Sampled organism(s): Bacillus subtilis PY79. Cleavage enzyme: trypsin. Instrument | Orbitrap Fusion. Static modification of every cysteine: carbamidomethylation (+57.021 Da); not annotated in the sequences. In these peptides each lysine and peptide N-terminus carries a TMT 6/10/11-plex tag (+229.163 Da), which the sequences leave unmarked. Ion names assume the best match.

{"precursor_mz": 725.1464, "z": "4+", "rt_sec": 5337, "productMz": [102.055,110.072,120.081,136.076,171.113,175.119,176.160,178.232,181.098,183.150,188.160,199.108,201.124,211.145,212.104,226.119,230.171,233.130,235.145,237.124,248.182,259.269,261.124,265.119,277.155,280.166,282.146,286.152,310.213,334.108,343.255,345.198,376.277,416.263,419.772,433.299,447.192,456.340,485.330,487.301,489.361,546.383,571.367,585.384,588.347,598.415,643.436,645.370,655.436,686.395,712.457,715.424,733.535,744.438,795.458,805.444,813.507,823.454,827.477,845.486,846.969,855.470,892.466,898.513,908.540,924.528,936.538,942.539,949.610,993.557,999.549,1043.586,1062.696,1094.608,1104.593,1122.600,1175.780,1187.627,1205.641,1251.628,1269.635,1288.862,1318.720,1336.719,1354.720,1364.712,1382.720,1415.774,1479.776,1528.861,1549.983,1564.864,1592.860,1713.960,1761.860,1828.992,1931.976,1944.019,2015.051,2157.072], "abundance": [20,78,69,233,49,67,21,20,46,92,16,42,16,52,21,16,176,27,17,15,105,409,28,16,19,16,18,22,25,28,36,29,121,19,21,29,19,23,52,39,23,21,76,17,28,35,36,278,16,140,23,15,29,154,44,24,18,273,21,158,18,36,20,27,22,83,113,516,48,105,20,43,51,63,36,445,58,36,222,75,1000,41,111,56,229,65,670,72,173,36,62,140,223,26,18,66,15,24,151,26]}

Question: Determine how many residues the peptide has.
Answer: It contains 24 residues.

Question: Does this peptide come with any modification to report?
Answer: Yes, namely deamidation on N3 and oxidation on M9.

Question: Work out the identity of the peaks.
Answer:
  102.055 immonium E
  110.072 immonium H
  136.076 immonium Y
  171.113 int(LG)
  175.119 y1
  181.098 int(TP-H2O)
  183.150 int(LP-CO)
  199.108 int(TP)
  201.124 int(TV)
  211.145 int(LP)
  230.171 intact tag
  237.124 int(YT-CO)
  265.119 int(YT)
  286.152 y2-NH3
  310.213 int(PIV)
  334.108 int(GEM[Oxidation])
  343.255 b1
  416.263 y3
  447.192 int(LGEM[Oxidation])
  456.340 b2
  487.301 y4
  571.367 b3
  588.347 y5
  645.370 y6
  686.395 b4
  744.438 y7
  795.458 a5
  805.444 b5-H2O
  823.454 b5
  827.477 y8-H2O
  845.486 y8
  908.540 a6
  924.528 y9-H2O
  936.538 b6
  942.539 y9
  993.557 b7
  1043.586 y10
  1094.608 a8
  1104.593 b8-H2O
  1122.600 b8
  1205.641 b9-CH4SO
  1251.628 b9-H2O
  1269.635 b9
  1318.720 b10-CH4SO
  1354.720 a10
  1364.712 b10-H2O
  1382.720 b10
  1415.774 b11-CH4SO
  1479.776 b11
  1528.861 b12-CH4SO
  1564.864 a12
  1592.860 b12
  1944.019 y18-H2O

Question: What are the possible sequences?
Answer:
* LLN[Deamidated]DHLGEM[Oxidation]LPIVYTPTVGTAIQR (confident)

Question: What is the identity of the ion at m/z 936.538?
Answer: The ion b6 gives the peak at m/z 936.538; it corresponds to the first 6 residues (LLNDHL), charge 1+.

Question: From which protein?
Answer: NAD-dependent malic enzyme 3 (malS, O34389), residues 92 to 115.

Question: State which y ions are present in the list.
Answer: y1, y3, y4, y5, y6, y7, y8, y9 and y10.